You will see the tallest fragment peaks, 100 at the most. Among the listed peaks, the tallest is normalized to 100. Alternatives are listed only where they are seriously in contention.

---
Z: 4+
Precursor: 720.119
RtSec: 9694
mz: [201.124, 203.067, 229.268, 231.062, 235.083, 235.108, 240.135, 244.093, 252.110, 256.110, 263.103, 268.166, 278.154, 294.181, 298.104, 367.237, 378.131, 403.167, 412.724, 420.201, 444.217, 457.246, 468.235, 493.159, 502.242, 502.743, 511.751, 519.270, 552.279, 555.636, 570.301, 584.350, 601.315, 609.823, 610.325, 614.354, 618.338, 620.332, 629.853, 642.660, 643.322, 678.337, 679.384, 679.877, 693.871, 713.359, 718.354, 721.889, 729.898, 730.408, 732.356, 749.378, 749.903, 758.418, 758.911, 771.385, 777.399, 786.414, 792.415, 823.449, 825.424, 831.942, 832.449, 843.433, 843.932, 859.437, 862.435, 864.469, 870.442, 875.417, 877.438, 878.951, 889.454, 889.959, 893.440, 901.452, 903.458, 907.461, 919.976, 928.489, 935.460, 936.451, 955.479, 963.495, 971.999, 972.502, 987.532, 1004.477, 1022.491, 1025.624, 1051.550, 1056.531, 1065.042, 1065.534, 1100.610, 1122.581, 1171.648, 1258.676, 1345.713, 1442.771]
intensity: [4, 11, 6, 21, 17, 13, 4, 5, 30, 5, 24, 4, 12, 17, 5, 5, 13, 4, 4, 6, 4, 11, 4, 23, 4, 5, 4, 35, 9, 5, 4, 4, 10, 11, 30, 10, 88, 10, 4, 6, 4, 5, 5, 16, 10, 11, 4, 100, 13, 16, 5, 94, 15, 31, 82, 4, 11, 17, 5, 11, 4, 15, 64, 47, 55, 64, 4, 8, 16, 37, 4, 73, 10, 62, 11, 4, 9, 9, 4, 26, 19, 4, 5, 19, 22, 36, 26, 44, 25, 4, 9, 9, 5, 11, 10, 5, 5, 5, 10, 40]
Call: NHPAVVMWSVANEPSSALKPAAYYFK
Reliability: 99%
Chemical formula: C134H197N33O36S | Cleavages seen: 19 of 25 | Protein: Beta-glucuronidase (Gusb, P12265) | Position in protein: 435-460 | Organism: Mus musculus | Measured neutral mass: 2876.447 Da
Labelled peaks:
294.181 y2
457.246 y3
859.437 y7
987.532 y8
1100.610 y9
1171.648 y10
1258.676 y11
629.853 y11(2+)
1345.713 y12
1442.771 y13
721.889 y13(2+)
786.414 y14(2+)
843.433 y15(2+)
878.951 y16(2+)
928.489 y17(2+)
971.999 y18(2+)
1065.042 y19(2+)
252.110 b2
420.201 b4
519.270 b5
618.338 b6
749.378 b7
935.460 b8
468.235 b8(2+)
1022.491 b9
511.751 b9(2+)
777.399 y14-H2O(2+)
870.442 y16-NH3(2+)
919.976 y17-NH3(2+)
963.495 y18-NH3(2+)
1056.531 y19-NH3(2+)
235.083 b2-NH3
502.242 b5-NH3
601.315 b6-NH3
732.356 b7-NH3
1004.477 b9-H2O
502.743 b9-H2O(2+)
552.279 b10-H2O(2+)
907.461 a8
235.108 int. AY
240.135 int. PAA
244.093 int. NE
268.166 int. PAV
367.237 int. PAVV
843.932 y15(2+) iso1
972.502 y18(2+) iso1
1065.534 y19(2+) iso1

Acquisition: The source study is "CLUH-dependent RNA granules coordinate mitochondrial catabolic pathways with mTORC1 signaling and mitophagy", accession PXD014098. Organism of origin: Mus musculus. Sample details: material: primary hepatocytes; genotype: liver-specific Cluh knockout. The proteins were cleaved with trypsin. Acquired on Q Exactive with HCD.